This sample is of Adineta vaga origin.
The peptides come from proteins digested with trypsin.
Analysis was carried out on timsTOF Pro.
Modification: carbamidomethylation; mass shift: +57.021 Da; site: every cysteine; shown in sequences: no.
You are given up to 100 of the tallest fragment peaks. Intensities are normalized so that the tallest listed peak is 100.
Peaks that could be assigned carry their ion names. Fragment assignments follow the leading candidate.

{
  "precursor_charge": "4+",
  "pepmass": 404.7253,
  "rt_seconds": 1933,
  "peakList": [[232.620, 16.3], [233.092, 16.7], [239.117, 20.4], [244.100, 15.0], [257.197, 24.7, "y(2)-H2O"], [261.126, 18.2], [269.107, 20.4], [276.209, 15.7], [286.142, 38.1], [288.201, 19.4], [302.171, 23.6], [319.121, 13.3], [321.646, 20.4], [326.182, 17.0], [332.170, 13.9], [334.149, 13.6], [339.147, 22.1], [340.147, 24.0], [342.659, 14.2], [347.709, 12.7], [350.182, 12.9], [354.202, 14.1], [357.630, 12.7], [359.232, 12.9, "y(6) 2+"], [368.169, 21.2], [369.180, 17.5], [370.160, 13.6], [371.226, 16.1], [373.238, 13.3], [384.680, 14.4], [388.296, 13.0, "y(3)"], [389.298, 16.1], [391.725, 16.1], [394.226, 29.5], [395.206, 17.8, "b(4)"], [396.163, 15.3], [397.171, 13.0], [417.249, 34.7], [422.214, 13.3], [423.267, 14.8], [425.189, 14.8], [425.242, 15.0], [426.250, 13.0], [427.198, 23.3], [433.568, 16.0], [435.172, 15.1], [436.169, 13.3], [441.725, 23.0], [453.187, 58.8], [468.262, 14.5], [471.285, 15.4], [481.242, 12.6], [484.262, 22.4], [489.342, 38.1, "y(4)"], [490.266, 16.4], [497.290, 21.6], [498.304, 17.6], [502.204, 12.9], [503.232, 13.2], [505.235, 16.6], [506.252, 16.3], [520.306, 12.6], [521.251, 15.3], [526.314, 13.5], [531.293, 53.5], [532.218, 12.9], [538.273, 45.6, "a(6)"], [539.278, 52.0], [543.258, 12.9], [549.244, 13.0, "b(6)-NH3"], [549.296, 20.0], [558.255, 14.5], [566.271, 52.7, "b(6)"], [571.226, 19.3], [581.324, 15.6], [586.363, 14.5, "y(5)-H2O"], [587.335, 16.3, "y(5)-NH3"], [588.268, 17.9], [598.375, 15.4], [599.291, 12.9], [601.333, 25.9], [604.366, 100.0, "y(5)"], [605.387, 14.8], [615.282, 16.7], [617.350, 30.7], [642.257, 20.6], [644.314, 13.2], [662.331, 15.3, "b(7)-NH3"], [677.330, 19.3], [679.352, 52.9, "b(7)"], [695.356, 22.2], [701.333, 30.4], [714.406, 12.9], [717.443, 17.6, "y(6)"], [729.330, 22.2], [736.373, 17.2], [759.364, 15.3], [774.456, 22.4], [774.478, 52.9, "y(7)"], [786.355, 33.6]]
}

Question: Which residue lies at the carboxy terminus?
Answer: Lysine, symbol K.

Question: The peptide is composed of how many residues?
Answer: Residues: 15.

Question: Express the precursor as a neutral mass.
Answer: In daltons, 1614.872, from (m/z − 1.00728) × 4.

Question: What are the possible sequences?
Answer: LGSHNGLYGLDTIKK
Reliability: very strong, 99%
Runners-up: none in contention

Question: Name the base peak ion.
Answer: Peak at m/z 604.366, assigned y(5): the last 5 residues (DTIKK), charge 1+.

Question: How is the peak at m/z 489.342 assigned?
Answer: The peak at m/z 489.342 belongs to y(4), i.e. the last 4 residues (TIKK), charge 1+.